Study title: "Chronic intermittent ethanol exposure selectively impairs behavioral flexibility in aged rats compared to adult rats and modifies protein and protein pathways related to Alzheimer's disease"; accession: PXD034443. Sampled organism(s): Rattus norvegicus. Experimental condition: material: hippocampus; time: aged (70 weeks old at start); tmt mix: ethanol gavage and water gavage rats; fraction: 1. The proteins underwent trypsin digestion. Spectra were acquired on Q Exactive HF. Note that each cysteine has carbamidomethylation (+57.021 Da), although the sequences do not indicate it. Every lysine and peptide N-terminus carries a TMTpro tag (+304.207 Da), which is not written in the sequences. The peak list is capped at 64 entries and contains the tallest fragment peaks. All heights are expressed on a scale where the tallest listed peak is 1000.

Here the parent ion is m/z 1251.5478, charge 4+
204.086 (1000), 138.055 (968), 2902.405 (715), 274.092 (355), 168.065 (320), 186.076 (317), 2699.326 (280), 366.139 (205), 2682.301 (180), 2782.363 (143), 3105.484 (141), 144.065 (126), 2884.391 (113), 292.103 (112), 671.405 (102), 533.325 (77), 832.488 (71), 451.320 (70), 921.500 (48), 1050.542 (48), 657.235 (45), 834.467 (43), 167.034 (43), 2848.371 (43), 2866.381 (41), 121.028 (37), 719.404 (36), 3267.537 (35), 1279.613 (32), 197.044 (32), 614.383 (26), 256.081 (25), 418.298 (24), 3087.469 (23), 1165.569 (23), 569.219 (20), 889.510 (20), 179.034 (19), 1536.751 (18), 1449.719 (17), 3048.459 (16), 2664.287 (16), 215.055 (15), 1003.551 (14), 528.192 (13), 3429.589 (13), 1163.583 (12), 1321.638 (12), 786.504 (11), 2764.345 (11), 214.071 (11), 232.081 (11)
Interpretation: LDWLGN(+2303.84)CSGLNDESYGYK
Probability: 90%
PTMs: an N-glycan of composition HexNAc6Hex4Fuc1NeuAc1 on N6
Theoretical neutral mass: 5002.1603 Da
Share of listed intensity explained: 87%
Cleavages seen: 16 of 17
Species: Rattus norvegicus
Annotation: 138.06 (HexNAc fragment oxonium), 144.07 (HexNAc fragment oxonium), 168.07 (HexNAc-2H2O oxonium), 186.08 (HexNAc-H2O oxonium), 204.09 (HexNAc oxonium), 274.09 (NeuAc-H2O oxonium), 292.10 (NeuAc oxonium), 366.14 (HexHexNAc oxonium), 418.30 (b1), 451.32 (y1), 528.19 (Hex2HexNAc oxonium), 533.33 (b2), 614.38 (y2), 657.24 (HexHexNAcNeuAc oxonium), 671.41 (y3), 719.40 (b3), 832.49 (b4), 834.47 (y4), 889.51 (b5), 921.50 (y5), 1003.55 (b6), 1050.54 (y6), 1163.58 (b7), 1165.57 (y7), 1279.61 (y8), 1449.72 (y10), 1536.75 (y11), 2699.33 (Y0), 2902.41 (Y1), 3048.46 (Y1+Fuc), 3105.48 (Y2), 3267.54 (Y3), 3429.59 (Y4)